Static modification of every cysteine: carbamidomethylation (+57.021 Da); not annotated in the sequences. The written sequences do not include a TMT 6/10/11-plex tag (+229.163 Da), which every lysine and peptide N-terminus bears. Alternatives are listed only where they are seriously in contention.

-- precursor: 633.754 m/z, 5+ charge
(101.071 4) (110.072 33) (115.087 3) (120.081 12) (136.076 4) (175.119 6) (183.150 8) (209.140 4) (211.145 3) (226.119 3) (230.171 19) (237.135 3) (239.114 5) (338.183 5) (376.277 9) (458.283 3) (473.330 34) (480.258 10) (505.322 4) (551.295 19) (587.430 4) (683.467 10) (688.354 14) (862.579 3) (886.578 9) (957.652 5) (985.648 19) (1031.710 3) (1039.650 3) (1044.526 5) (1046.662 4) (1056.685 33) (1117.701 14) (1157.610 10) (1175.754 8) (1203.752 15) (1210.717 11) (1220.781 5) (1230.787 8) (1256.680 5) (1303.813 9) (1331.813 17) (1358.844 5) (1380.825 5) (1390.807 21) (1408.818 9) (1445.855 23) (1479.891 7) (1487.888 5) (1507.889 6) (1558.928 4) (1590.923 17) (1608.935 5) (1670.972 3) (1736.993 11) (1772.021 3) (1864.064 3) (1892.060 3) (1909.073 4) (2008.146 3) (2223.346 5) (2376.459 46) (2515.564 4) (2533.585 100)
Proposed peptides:
1) IDKAVAFQNPQTHVIENLHAAAYR [99%]
Calculated mass: 3163.7296 Da
Matched intensity: 44%
Bond coverage: 17 of 23
Species: Homo sapiens
Residues the ladder does not order: I1-D2, K3-A4, P10-Q11, E16-L18
Peak identities: b6 (1056.685); Imm-H (110.072); b9 (1445.855); whole tag (230.171); b5 (985.648); y5 (551.295); b8 (1331.813); b7 (1203.752); y6 (688.354); Imm-F (120.081); y10 (1157.610); y4 (480.258); b4 (886.578); a8 (1303.813); a7 (1175.754); y1 (175.119); y11 (1256.680); y9 (1044.526); a5 (957.652); y2 (338.183); Imm-Y (136.076); Imm-Q (101.071); b13 (1909.073); b6-NH3 (1039.650); b13-NH3 (1892.060); b2 (458.283); b12 (1772.021); b11 (1670.972); b14 (2008.146)

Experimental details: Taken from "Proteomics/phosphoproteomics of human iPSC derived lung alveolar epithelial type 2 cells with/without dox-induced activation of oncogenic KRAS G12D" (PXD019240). The sample comes from Homo sapiens. The sample: strain: iPSC line with NKX2-1 GFP and SFTPC tdTomato reporters; material: iPSC-derived alveolar epithelial type 2 cells; genotype: doxycycline-inducible KRAS G12D in AAVS1; extract: whole proteome; tmt mix: doxycycline vs vehicle. Digestion protease: trypsin. Acquisition instrument: Q Exactive HF-X. The software merged each recognised isotope cluster into one peak at charge 1.